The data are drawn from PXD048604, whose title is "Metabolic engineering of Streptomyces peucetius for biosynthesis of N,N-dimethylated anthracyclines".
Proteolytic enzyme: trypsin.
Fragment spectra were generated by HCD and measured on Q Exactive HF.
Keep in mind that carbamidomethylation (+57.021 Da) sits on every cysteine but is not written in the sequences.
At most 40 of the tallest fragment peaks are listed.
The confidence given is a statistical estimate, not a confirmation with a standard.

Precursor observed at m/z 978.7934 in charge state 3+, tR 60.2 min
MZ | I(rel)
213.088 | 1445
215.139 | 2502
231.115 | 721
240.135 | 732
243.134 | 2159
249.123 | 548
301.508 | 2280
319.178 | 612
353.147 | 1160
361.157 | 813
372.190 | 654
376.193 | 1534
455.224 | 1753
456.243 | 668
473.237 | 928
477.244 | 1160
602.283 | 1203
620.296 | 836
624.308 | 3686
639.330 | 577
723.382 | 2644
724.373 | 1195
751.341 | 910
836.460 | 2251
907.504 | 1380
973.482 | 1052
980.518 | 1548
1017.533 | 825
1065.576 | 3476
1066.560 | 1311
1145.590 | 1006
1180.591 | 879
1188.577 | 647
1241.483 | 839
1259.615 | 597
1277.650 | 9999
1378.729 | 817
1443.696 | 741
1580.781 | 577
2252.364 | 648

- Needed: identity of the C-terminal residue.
  Arginine [R].

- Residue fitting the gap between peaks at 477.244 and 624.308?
  The gap is 147.064, which matches phenylalanine (F), residue mass 147.068.

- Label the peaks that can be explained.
  319.178 → y3 +SGR
376.193 → y4 +G
477.244 → y5 +T
624.308 → y6 +F
723.382 → y7 +V
836.460 → y8 +L
907.504 → y9 +A
1065.576 → y11 +GT
1180.591 → y12 +N[Deamidated]
1277.650 → y13 +P
639.330 → y13 2+
1580.781 → y16 +TTT
243.134 → b2 +EI
620.296 → b5 +FTE
751.341 → b6 +M
1241.483 → b11
1259.615 → y13-H2O
372.190 → b3-H2O
473.237 → b4-H2O
602.283 → b5-H2O
215.139 → a2
213.088 → PN[Deamidated] internal
231.115 → FT-H2O internal
249.123 → FT internal

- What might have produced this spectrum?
  EIFTEMGGSCELTTTPN[Deamidated]GTALVFTGSGR
Probability correct: 95%

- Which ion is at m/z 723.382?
  The ion y7 gives the peak at m/z 723.382; it corresponds to the last 7 residues (VFTGSGR), charge 1+.

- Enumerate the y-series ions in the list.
  y3, y4, y5, y6, y7, y8, y9, y11, y12, y13 and y16.